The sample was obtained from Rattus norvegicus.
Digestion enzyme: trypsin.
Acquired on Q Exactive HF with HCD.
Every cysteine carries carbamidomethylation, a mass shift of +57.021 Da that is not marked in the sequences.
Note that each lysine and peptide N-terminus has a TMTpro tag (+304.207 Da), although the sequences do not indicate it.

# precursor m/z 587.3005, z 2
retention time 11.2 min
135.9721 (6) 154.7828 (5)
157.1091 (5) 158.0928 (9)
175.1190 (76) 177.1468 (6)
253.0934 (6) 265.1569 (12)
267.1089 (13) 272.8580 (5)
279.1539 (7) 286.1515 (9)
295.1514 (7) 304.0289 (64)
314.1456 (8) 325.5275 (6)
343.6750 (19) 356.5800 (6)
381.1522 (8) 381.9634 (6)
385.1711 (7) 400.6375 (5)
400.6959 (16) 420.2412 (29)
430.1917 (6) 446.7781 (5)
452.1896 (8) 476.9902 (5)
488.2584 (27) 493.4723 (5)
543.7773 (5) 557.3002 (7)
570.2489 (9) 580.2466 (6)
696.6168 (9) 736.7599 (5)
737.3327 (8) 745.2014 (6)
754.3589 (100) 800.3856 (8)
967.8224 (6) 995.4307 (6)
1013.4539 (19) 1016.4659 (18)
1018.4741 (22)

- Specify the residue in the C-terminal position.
  R, that is, arginine.

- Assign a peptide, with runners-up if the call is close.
  DHENAQR, near certain

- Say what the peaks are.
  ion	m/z
y1-18	157.1091
y1-17	158.0928
y1	175.1190
internal HE	267.1089
y2-17	286.1515
internal NAQ	314.1456
internal HEN	381.1522
b4(2+)	400.6959
b1	420.2412
internal HENA	452.1896
y4	488.2584
b2	557.3002
y6-17	737.3327
y6	754.3589
b4	800.3856

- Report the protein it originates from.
  Threonine aldolase 1 (Tha1, M0R6H1), residues 299 to 305.

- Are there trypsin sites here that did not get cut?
  None were missed.